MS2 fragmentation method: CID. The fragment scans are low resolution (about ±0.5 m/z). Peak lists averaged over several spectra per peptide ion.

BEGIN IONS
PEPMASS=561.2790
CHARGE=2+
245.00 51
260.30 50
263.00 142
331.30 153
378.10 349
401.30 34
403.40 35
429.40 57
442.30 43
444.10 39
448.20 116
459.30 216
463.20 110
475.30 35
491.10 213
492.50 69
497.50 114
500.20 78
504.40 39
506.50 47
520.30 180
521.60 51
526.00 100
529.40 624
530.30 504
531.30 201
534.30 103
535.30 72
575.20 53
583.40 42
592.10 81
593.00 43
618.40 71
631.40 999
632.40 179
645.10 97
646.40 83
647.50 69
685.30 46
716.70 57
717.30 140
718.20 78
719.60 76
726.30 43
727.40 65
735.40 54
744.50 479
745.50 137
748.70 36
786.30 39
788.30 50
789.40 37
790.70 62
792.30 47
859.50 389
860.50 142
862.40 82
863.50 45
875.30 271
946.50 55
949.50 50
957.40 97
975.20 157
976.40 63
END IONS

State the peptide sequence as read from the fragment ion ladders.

The precursor sits at m/z 561.2790 with charge 2+, so the neutral mass is 1120.543 Da.

With water plus a proton (19.018) as the starting point, the y ladder from the C-terminus reads:
y2 260.30: +241.28 = maybe K/Q + L/I; order not shown
y3 331.30: +71.00 = A
y4 459.30: +128.00 = K/Q
y5 530.30: +71.00 = A
y6 631.40: +101.10 = T
y7 744.50: +113.10 = L/I
y8 859.50: +115.00 = D
Between the last y ion and the whole peptide (MH+): 262.05 = maybe D + F, or D + M(+15.99), or M + M, or V + Y; order not shown

With a proton (1.007) as the starting point, the b ladder from the N-terminus reads:
b2 263.00: +261.99 = maybe D + F, or D + M(+15.99), or M + M, or V + Y; order not shown
b3 378.10: +115.10 = D
b4 491.10: +113.00 = L/I
b5 592.10: +101.00 = T
b 862.40: +270.30 = maybe N + R; order not shown
Mass difference, last b ion to MH+ minus H2O: 241.14 = maybe K/Q + L/I; order not shown

Reading, N- to C-terminus: <gap 261.99>DLTA(K/Q)A<gap 241.28> (unresolved stretches are given as masses). L stands for leucine or isoleucine, which have the same mass.

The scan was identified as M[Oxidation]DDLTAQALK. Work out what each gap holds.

- M[Oxidation]D: calculated 262.062, observed 261.99
- LK: calculated 241.179, observed 241.28
Peptide mass: 1120.543 Da (calculated).

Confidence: high, 99%
Matched peaks: y2 at 260.30, y3 at 331.30, y4 at 459.30, y5 at 530.30, y6 at 631.40, y7 at 744.50, y8 at 859.50, b2 at 263.00, b3 at 378.10, b4 at 491.10, b5 at 592.10, b8 at 862.40, y4-NH3 at 442.30, y7-NH3 at 727.40, b2-H2O at 245.00, b9-H2O at 957.40, a4 at 463.20, y5 M+1 at 531.30, y6 M+1 at 632.40, y7 M+1 at 745.50, y8 M+1 at 860.50, b8 M+1 at 863.50